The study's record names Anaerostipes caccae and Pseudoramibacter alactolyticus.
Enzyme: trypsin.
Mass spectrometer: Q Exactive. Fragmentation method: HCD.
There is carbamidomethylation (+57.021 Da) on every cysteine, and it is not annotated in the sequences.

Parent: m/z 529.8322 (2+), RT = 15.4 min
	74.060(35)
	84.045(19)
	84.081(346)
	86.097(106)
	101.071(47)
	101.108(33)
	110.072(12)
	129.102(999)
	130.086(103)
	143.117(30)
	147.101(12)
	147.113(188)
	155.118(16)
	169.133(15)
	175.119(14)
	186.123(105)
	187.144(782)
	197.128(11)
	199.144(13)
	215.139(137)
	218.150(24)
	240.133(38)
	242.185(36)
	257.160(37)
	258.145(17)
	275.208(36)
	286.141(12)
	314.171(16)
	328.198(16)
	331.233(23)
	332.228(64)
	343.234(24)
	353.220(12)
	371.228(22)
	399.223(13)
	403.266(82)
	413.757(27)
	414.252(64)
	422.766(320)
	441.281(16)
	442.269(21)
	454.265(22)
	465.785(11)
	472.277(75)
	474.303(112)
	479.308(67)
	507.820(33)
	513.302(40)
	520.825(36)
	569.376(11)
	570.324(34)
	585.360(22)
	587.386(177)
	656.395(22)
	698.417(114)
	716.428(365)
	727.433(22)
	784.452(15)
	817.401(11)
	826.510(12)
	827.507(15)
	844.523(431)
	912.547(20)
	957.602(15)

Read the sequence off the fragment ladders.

The precursor ion at m/z 529.8322 carries charge 2+, so its neutral mass is 1057.650 Da.

Stepping through the y ions from the C-terminus, beginning from water plus a proton (19.018):
y1 147.113: +128.095 = K
y2 275.208: +128.095 = K
y3 332.228: +57.020 = G
y4 403.266: +71.038 = A
y5 474.303: +71.037 = A
y6 587.386: +113.083 = L/I
y7 716.428: +129.042 = E
y8 844.523: +128.095 = K
y9 957.602: +113.079 = L/I
Subtracting the last y ion from MH+: 101.06 = T

b-ion ladder, read starting at the N-terminus, from a single proton (1.007):
b2 215.139: +214.132 = tentatively L/I + T, order unknown
b3 343.234: +128.095 = K
b4 472.277: +129.043 = E
b5 585.360: +113.083 = L/I
b6 656.395: +71.035 = A
b7 727.433: +71.038 = A
b8 784.452: +57.019 = G
b9 912.547: +128.095 = K
From: last b ion; to: whole peptide (MH+ - H2O); difference: 128.10 = K

The peptide assignment is TLKELAAGKK, for which the calculated mass is 1057.650 Da. Caveat: nothing in these steps tells L from I.

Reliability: very strong, 99%
Annotation: a1 at 74.060, immonium E-H2O at 84.045, immonium K-NH3 at 84.081, immonium L/I at 86.097, immonium K at 101.108, y1-H2O at 129.102, y1-NH3 at 130.086, y1 at 147.113, internal-GK at 186.123, a2 at 187.144, b2-H2O at 197.128, b2 at 215.139, internal-KE-H2O at 240.133, internal-LK at 242.185, internal-AGK at 257.160, internal-KE at 258.145, y2 at 275.208, internal-ELA at 314.171, internal-AAGK at 328.198, y3 at 332.228, b3 at 343.234, internal-LKE-H2O at 353.220, internal-LKE at 371.228, y4 at 403.266, y8-H2O++ at 413.757, y8-NH3++ at 414.252, y8++ at 422.766, internal-KELA at 442.269, b4-H2O at 454.265, b4 at 472.277, y5 at 474.303, y9++ at 479.308, precursor-H2O++ at 520.825, b5 at 585.360, y6 at 587.386, b6 at 656.395, y7-H2O at 698.417, y7 at 716.428, b7 at 727.433, b8 at 784.452, y8-H2O at 826.510, y8 at 844.523, b9 at 912.547, y9 at 957.602